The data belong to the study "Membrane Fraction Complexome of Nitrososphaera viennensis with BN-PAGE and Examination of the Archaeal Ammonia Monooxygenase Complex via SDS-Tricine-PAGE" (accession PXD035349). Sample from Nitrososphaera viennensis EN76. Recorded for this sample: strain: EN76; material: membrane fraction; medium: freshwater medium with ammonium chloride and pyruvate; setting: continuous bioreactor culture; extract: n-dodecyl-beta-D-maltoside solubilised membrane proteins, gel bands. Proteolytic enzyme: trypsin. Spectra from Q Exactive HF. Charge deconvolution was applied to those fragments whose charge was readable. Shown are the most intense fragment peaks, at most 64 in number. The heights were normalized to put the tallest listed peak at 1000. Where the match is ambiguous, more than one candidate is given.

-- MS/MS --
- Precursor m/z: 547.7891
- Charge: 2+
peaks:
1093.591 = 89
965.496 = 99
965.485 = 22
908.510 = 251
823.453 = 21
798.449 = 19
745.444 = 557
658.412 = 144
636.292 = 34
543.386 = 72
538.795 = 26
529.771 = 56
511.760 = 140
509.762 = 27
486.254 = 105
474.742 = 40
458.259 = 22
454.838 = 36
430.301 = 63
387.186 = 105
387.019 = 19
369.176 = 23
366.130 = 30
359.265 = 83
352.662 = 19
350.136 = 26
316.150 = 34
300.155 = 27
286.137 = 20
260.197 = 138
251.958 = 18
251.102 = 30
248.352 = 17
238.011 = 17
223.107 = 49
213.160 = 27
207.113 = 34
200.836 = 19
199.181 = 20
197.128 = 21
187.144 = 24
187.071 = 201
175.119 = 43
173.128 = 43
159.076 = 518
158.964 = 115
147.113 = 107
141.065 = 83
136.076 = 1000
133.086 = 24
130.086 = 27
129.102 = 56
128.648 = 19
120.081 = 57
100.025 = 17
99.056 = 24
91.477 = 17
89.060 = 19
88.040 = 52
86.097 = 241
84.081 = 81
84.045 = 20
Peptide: DAYSDLAVLK
Confidence in the match: confident, 99%
Modifications: none
Chemical formula: C49H79N11O17
Theoretical neutral mass: 1093.5655 Da
Mass error: -1.7 ppm
Intensity explained: 73%
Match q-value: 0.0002
Order not shown by the fragments: D1-A2
Assigned peaks: {"147.113": "y1 +K", "260.197": "y2 +L", "359.265": "y3 +V", "430.301": "y4 +A", "543.386": "y5 +L", "658.412": "y6 +D", "745.444": "y7 +S", "908.510": "y8 +Y", "187.071": "b2 +DA", "350.136": "b3 +Y", "129.102": "y1-18", "130.086": "y1-17", "88.040": "a1", "159.076": "a2", "213.160": "VL internal", "223.107": "YS-28 internal", "251.102": "YS internal", "300.155": "DLA internal", "316.150": "SDL internal", "366.130": "YSD internal", "387.186": "SDLA internal", "84.081": "immonium K-17", "86.097": "immonium L/I", "136.076": "immonium Y"}